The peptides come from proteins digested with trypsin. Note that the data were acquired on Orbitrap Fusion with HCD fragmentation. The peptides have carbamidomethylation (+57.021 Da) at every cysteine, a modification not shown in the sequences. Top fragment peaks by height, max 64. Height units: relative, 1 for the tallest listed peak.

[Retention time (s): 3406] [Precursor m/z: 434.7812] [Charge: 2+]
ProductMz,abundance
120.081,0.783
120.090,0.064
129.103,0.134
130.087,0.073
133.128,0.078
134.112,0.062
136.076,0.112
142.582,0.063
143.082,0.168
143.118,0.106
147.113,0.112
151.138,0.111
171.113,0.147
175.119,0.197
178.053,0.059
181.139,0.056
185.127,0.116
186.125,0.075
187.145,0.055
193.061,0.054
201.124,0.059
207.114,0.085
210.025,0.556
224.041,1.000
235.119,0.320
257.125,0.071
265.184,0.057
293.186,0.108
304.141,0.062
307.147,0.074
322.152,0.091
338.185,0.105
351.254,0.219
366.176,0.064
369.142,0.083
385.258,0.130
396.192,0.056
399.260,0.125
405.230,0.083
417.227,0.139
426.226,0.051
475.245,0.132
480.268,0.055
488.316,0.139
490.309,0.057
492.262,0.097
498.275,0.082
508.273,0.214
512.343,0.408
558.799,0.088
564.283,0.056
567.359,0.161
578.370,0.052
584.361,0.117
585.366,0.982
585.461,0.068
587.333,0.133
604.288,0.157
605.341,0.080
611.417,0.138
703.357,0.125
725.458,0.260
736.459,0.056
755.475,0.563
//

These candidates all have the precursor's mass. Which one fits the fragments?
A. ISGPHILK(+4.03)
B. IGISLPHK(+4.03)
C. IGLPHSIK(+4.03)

Pick C, IGLPHSIK(+4.03). b and y ion matches: 6 for A, 5 for B and 8 for C.

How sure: 99%
Interpreted peaks: 133.128 = y1-H2O, 134.112 = y1-NH3, 143.118 = a2, 151.138 = y1, 171.113 = b2, 293.186 = y5++, 304.141 = internal PHS-H2O, 322.152 = internal PHS, 338.185 = internal HSI, 351.254 = y3, 488.316 = y4, 567.359 = y5-H2O, 585.366 = y5, 587.333 = b6-H2O, 605.341 = b6, 755.475 = y7